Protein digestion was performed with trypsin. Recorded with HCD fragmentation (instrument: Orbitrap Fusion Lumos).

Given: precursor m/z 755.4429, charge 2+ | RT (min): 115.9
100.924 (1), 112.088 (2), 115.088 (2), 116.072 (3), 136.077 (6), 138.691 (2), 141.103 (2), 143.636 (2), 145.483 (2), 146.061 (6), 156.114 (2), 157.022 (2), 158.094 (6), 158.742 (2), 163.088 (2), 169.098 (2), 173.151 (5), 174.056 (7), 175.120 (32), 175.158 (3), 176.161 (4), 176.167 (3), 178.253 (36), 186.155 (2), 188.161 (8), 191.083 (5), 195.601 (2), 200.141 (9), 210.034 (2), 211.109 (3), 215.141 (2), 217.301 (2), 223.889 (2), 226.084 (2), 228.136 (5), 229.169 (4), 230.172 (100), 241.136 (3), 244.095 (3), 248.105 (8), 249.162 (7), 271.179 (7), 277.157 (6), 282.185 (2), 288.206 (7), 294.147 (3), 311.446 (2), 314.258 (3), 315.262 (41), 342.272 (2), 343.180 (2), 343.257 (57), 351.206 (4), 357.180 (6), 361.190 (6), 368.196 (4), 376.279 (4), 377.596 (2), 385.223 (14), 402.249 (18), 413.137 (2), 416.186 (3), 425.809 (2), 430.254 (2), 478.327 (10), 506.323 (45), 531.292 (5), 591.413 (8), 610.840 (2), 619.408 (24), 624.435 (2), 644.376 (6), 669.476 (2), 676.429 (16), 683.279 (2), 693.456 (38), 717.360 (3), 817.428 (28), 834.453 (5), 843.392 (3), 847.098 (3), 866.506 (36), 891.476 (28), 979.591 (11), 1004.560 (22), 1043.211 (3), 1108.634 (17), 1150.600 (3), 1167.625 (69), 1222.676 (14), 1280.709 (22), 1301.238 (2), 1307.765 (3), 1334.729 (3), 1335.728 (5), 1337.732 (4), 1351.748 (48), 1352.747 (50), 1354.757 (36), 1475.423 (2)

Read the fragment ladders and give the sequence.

Precursor record: m/z 755.4429 | charge 2+ | neutral mass 1508.871 Da.

y series, read from the C-terminus, beginning at water plus a proton (19.018):
y1 175.120: +156.102 = R
y2 288.206: +113.086 = L/I
y3 402.249: +114.043 = N
y4 531.292: +129.043 = E
y5 644.376: +113.084 = L/I
y6 834.453: +190.077 = W(+3.99)
y7 891.476: +57.023 = G
y8 1004.560: +113.084 = L/I
y9 1167.625: +163.065 = Y
Going from the last y ion to the whole peptide (MH+): 342.25 = L/I with the terminal +229.16

b ions, from the N-terminus, starting at a proton (1.007):
b1 343.257: +342.250 = L/I with the terminal +229.16
b2 506.323: +163.066 = Y
b3 619.408: +113.085 = L/I
b4 676.429: +57.021 = G
b5 866.506: +190.077 = W(+3.99)
b6 979.591: +113.085 = L/I
b7 1108.634: +129.043 = E
b8 1222.676: +114.042 = N
MH+ less water exceeds the last b ion by 269.19, corresponding to a gap, perhaps L/I + R

The peptide (+229.16)-IYLGW(+3.99)LENIR is the match, with a theoretical mass of 1508.855 Da. The masses do not tell L from I, so that choice is not read from the ladders.

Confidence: 0.90
Ions assigned:
- 112.088: immonium R-NH3
- 136.077: immonium Y
- 158.094: y1-NH3
- 175.120: y1
- 200.141: internal-NI-CO
- 226.084: internal-EN-H2O
- 228.136: internal-NI
- 230.172: intact tag
- 244.095: internal-EN
- 248.105: internal-GW(+3.99)
- 249.162: internal-YL-CO
- 271.179: y2-NH3
- 277.157: internal-YL
- 288.206: y2
- 315.262: a1
- 343.257: b1
- 357.180: internal-LEN
- 361.190: internal-LGW(+3.99)
- 385.223: y3-NH3
- 402.249: y3
- 478.327: a2
- 506.323: b2
- 531.292: y4
- 591.413: a3
- 619.408: b3
- 644.376: y5
- 676.429: b4
- 817.428: y6-NH3
- 834.453: y6
- 866.506: b5
- 891.476: y7
- 979.591: b6
- 1004.560: y8
- 1108.634: b7
- 1150.600: y9-NH3
- 1167.625: y9
- 1222.676: b8